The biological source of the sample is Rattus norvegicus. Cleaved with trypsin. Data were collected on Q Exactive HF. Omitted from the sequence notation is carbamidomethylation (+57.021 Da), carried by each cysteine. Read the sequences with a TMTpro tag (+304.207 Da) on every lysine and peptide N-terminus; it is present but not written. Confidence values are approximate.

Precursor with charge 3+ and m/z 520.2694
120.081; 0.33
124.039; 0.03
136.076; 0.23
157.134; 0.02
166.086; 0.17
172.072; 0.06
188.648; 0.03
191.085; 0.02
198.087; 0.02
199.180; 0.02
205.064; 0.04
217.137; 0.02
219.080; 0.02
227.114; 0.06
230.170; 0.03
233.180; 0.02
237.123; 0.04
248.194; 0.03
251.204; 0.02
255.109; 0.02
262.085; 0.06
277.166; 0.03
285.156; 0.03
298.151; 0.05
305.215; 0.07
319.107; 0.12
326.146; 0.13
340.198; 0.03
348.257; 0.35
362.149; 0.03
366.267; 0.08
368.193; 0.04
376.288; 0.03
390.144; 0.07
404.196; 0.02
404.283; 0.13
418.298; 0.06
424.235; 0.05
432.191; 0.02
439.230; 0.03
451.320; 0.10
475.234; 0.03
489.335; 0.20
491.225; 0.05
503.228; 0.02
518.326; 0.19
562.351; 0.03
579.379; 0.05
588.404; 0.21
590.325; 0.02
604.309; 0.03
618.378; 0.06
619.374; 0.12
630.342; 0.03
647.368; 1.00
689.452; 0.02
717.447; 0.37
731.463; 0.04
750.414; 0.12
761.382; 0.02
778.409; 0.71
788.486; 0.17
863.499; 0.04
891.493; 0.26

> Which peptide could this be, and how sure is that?
VNEMIIGGGM(+15.99)AF (0.99)

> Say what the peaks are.
166.09 y1 +F, 237.12 y2 +A, 404.28 b1 +V, 518.33 b2 +N, 647.37 b3 +E, 778.41 b4 +M, 891.49 b5 +I, 491.23 y6-CH4SO, 604.31 y7-CH4SO, 630.34 b3-NH3, 761.38 b4-NH3, 376.29 a1, 619.37 a3, 750.41 a4, 863.50 a5, 172.07 int. GGG, 191.09 int. M(+15.99)A-CO, 205.06 int. GM(+15.99), 219.08 int. M(+15.99)A, 262.09 int. GGM(+15.99), 285.16 int. IGGG, 319.11 int. GGGM(+15.99), 120.08 Imm-F, 305.22 whole tag